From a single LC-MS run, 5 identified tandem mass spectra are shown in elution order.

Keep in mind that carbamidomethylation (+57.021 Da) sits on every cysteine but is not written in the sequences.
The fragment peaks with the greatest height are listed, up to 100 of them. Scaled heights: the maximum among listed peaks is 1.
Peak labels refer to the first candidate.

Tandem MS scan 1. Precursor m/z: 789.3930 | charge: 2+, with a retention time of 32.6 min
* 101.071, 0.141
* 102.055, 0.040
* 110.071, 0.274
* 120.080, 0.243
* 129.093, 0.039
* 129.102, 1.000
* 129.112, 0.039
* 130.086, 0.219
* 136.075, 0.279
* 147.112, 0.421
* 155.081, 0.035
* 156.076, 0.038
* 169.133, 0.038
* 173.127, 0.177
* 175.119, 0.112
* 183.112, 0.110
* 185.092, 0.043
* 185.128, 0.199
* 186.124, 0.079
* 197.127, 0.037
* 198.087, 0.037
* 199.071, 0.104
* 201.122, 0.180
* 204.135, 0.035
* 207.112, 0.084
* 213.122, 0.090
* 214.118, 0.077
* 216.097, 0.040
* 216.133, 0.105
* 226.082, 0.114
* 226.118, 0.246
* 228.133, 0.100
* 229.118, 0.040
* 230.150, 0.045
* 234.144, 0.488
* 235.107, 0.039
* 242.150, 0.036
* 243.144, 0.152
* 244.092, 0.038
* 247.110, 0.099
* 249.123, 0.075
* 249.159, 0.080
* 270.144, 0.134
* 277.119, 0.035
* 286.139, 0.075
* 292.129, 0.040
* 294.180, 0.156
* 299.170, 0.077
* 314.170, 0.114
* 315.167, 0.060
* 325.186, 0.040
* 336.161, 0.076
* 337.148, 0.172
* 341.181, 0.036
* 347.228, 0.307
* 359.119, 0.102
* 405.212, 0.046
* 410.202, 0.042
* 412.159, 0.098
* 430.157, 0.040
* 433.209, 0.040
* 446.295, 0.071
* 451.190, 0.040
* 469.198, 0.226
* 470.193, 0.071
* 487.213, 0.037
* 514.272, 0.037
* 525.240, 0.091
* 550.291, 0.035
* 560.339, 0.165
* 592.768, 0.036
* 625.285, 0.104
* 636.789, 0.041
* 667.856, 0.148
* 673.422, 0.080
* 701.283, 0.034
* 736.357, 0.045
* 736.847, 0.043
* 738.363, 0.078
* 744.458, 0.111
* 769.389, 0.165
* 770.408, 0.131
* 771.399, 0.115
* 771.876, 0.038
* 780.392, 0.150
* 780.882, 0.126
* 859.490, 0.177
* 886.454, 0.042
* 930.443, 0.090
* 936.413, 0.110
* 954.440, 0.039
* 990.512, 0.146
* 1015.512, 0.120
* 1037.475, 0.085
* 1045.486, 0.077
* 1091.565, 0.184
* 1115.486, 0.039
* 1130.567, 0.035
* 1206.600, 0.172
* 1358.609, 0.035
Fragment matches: 102.055 is a1, 129.102 is y1-18, 130.086 is y1-17, 147.112 is y1, 216.097 is a2, 216.133 is y2-18, 226.082 is b2-18, 234.144 is y2, 244.092 is b2, 299.170 is int(AIN), 347.228 is y3, 446.295 is y4, 469.198 is b4-18, 487.213 is b4, 560.339 is y5, 667.856 is y12^2+, 673.422 is y6, 701.283 is b6-18, 744.458 is y7, 780.392 is precursor-18^2+, 780.882 is precursor-17^2+, 859.490 is y8, 1091.565 is y10, 1206.600 is y11
First choice: ENKDTMDAINVLSK
Probability: 99%
Modified residues: none | Precursor mass error: -3.3 ppm | Bond coverage: 11 of 13 | Source protein: Pseudouridylate synthase 7 homolog (PUS7, Q96PZ0) | Position in protein: 265-278 | Taxon: Homo sapiens | Residues the ladder does not order: E1-N2, T5-M6

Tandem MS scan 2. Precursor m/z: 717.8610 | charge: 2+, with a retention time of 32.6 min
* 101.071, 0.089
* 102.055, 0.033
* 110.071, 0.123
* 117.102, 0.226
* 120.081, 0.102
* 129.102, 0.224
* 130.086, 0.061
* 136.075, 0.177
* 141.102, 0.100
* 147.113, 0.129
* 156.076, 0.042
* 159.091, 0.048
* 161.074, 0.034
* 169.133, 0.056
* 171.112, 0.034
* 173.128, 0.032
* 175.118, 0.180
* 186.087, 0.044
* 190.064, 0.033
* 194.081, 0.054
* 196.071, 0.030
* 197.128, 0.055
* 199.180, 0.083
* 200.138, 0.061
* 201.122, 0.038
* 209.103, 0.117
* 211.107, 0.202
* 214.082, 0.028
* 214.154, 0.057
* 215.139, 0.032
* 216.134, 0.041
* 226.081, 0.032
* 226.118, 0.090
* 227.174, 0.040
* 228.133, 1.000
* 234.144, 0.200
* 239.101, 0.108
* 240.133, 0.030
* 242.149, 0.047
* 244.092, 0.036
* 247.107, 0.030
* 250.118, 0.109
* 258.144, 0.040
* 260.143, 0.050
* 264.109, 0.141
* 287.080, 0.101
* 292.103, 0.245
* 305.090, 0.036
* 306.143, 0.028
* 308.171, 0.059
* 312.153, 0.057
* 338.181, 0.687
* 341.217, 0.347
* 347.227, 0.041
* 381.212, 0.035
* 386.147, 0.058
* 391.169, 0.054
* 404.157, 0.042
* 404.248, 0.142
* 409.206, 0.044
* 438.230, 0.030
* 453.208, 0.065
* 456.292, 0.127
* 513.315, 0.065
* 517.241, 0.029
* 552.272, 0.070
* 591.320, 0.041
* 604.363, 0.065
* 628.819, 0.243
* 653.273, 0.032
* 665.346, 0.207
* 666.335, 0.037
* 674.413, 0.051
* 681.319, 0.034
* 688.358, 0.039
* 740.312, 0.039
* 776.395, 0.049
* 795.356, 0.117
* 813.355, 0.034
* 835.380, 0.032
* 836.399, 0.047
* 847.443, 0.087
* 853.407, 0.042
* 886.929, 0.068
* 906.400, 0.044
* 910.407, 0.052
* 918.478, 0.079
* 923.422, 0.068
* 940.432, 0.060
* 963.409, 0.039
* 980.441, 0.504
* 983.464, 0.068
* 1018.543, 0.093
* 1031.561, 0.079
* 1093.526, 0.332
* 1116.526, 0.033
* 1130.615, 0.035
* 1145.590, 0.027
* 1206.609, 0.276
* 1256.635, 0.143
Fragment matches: 101.071 is immonium Q, 102.055 is immonium E, 136.075 is immonium Y, 171.112 is int(LG), 175.118 is y1, 186.087 is int(GQ), 199.180 is int(LL-28), 200.138 is a2, 211.107 is b2-17, 214.154 is int(QL-28), 226.081 is int(NE-18), 227.174 is int(LL), 228.133 is b2, 242.149 is int(QL), 244.092 is int(NE), 338.181 is y2, 341.217 is b3, 453.208 is y3, 552.272 is y4, 681.319 is y5, 795.356 is y6, 906.400 is y7-17, 923.422 is y7, 963.409 is y8-17, 980.441 is y8, 1093.526 is y9, 1206.609 is y10
First choice: VQLLGQNEVDYR picked at isotope +1
Probability: 90%
Modified residues: none | Bond coverage: 10 of 11 | Source protein: Uridine-cytidine kinase 2 (UCK2, Q9BZX2) | Position in protein: 41-52 | Taxon: Homo sapiens | Residues the ladder does not order: V1-Q2

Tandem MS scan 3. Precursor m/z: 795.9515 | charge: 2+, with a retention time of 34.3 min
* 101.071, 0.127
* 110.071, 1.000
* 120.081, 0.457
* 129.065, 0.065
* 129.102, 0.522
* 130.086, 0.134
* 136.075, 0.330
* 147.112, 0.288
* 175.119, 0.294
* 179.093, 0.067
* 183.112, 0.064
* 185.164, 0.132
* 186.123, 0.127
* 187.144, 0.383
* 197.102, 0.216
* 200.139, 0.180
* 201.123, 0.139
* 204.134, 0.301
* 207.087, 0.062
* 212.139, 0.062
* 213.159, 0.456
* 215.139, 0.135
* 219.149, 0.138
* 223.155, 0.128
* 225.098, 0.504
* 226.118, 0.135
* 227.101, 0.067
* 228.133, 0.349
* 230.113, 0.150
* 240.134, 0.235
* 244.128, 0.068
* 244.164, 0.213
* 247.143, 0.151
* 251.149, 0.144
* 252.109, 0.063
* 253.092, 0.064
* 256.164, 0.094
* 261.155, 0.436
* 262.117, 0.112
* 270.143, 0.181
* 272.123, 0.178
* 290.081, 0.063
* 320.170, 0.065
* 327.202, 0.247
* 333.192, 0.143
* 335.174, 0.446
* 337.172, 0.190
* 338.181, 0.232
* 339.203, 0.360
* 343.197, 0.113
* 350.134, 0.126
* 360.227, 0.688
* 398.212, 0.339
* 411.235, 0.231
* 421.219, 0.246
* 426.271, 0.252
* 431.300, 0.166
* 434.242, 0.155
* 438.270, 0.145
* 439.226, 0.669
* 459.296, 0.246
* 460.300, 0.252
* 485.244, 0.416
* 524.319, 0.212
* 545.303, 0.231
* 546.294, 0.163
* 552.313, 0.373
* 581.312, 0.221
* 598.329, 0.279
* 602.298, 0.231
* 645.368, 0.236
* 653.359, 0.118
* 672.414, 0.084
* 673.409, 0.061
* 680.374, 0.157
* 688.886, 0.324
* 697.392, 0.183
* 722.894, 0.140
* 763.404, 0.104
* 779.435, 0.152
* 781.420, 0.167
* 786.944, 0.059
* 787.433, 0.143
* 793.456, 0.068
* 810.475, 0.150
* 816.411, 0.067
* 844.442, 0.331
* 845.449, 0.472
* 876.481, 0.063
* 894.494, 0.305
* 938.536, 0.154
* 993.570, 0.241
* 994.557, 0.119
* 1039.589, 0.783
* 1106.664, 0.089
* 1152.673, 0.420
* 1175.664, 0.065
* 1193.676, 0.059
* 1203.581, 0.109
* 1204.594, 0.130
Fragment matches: 101.071 is immonium Q, 110.071 is immonium H, 129.102 is y1-18, 130.086 is y1-17, 147.112 is y1, 183.112 is int(LS-18), 185.164 is int(LV-28), 187.144 is a2, 197.102 is int(SH-28), 201.123 is int(LS), 207.087 is int(SH-18), 213.159 is int(LV), 215.139 is b2, 223.155 is int(HI-28), 225.098 is int(SH), 230.113 is int(TQ), 244.128 is y2-17, 251.149 is int(HI), 252.109 is int(HN), 261.155 is y2, 320.170 is int(LSH-18), 338.181 is int(LSH), 343.197 is int(ITQ), 398.212 is y3, 411.235 is a4, 421.219 is b4-18, 439.226 is b4, 485.244 is y4, 524.319 is a5, 552.313 is b5, 581.312 is y5-17, 598.329 is y5, 645.368 is y11^2+, 653.359 is b6, 680.374 is y6-17, 688.886 is y12^2+, 697.392 is y6, 722.894 is b13^2+, 763.404 is b7-18, 781.420 is b7, 786.944 is precursor-18^2+, 787.433 is precursor-17^2+, 793.456 is y7-17, 810.475 is y7, 876.481 is b8-18, 894.494 is b8, 938.536 is y8, 993.570 is b9, 1039.589 is y9, 1106.664 is b10, 1152.673 is y10, 1175.664 is b11-18, 1193.676 is b11
First choice: TLSHITQLVLSHNK
Probability: 99%
Modified residues: none | Precursor mass error: -0.3 ppm | Bond coverage: 12 of 13 | Source protein: Ras suppressor protein 1 (RSU1, Q15404) | Position in protein: 38-51 | Taxon: Homo sapiens | Residues the ladder does not order: T1-L2

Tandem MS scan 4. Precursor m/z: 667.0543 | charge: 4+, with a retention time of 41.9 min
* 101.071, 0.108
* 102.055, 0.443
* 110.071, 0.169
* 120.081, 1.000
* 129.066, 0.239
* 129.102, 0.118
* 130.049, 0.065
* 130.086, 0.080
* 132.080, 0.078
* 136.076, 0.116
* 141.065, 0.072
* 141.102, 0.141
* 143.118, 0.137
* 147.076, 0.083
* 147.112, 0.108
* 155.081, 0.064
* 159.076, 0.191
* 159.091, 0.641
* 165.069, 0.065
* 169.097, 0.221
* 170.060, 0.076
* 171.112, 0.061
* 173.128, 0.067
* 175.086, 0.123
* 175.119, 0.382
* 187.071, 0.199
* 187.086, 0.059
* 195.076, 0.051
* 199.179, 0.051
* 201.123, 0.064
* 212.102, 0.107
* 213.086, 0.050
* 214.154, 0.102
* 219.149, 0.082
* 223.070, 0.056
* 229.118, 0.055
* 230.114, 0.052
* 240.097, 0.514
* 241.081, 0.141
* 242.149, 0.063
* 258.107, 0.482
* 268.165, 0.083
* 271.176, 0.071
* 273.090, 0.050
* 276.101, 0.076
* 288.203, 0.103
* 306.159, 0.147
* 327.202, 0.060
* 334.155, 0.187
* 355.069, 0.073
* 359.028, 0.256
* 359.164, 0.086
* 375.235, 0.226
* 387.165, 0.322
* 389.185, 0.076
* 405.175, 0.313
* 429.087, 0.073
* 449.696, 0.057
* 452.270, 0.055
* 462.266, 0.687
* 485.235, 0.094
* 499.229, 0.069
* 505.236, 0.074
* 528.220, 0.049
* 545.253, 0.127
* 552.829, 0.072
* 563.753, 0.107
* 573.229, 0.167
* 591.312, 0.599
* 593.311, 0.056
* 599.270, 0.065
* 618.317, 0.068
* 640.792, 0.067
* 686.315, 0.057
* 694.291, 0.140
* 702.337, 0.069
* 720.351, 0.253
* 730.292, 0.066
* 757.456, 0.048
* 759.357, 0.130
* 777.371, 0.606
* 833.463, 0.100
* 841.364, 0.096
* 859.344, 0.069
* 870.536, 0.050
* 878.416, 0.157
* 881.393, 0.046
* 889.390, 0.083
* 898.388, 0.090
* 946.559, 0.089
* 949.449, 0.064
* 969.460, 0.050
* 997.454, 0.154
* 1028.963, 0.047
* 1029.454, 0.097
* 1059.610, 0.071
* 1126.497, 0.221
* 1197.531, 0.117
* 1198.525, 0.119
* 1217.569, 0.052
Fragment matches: 101.071 is immonium Q, 102.055 is a1, 110.071 is immonium H, 120.081 is immonium F, 141.065 is int(TG-18), 141.102 is int(PA-28), 143.118 is int(AV-28), 159.076 is int(TG), 159.091 is immonium W, 169.097 is int(PA), 171.112 is int(AV), 173.128 is int(SI-28), 175.119 is y1, 187.071 is int(GE), 201.123 is int(SI), 229.118 is int(VE), 230.114 is a2, 240.097 is b2-18, 241.081 is b2-17, 258.107 is b2, 268.165 is int(PAV), 271.176 is y2-17, 288.203 is y2, 306.159 is int(FW-28), 334.155 is int(FW), 375.235 is y3, 387.165 is b3-18, 389.185 is y7^2+, 405.175 is b3, 462.266 is y4, 591.312 is y5, 694.291 is int(PAVCEH), 702.337 is y6-18, 720.351 is y6, 777.371 is y7, 878.416 is y8, 949.449 is y9, 1217.569 is y12-17
First choice: EQFWPAVCEHFGVEATGEESSIR
Probability: 99%
Modified residues: only the fixed ones | Precursor mass error: -1.3 ppm | Bond coverage: 11 of 22 | Source protein: NADPH--cytochrome P450 reductase (POR, P16435) | Position in protein: 221-243 | Taxon: Homo sapiens | Residues the ladder does not order: E1-Q2, W4-E14

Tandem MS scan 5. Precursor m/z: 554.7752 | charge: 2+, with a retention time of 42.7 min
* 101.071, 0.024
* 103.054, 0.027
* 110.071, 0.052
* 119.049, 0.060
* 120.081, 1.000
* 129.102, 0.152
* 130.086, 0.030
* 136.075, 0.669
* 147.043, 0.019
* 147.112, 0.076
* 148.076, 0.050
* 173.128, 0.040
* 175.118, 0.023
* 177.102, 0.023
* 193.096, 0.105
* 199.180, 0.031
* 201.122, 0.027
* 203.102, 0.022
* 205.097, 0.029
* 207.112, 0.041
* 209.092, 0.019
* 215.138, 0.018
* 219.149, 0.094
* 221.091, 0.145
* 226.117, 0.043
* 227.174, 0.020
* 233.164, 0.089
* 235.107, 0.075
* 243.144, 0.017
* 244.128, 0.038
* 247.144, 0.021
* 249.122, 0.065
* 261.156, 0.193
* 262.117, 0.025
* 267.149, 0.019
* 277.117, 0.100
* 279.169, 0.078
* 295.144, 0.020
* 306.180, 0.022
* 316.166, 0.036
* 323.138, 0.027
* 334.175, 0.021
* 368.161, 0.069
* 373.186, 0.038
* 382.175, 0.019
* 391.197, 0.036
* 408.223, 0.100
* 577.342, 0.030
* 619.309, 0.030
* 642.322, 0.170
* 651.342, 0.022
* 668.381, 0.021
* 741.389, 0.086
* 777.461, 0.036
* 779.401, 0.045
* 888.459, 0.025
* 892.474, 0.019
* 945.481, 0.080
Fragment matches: 120.081 is immonium F, 129.102 is y1-18, 130.086 is y1-17, 136.075 is immonium Y, 147.112 is y1, 177.102 is int(GF-28), 193.096 is a2, 205.097 is int(GF), 207.112 is int(SF-28), 219.149 is int(FV-28), 221.091 is b2, 235.107 is int(SF), 243.144 is y2-18, 244.128 is y2-17, 247.144 is int(FV), 261.156 is y2, 262.117 is int(FN), 267.149 is int(FF-28), 295.144 is int(FF), 316.166 is int(FVS-18), 334.175 is int(FVS), 368.161 is b3, 382.175 is int(SFF), 391.197 is y3-17, 408.223 is y3, 642.322 is y5, 741.389 is y6, 888.459 is y7, 945.481 is y8
First choice: YGFVSFFNK
Probability: 99%
Modified residues: none | Precursor mass error: -2.8 ppm | Bond coverage: 7 of 8 | Source protein: Cytotoxic granule associated RNA binding protein TIA1 (TIA1, P31483) | Position in protein: 149-157 | Taxon: Homo sapiens | Residues the ladder does not order: S5-F6

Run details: The sample was obtained from Homo sapiens. Experimental condition: run type: fraction series; strain: HCCLM3; material: cells; health: hepatocellular carcinoma; method: Q Exactive, data-dependent LC-MS/MS. The fragments were produced by HCD.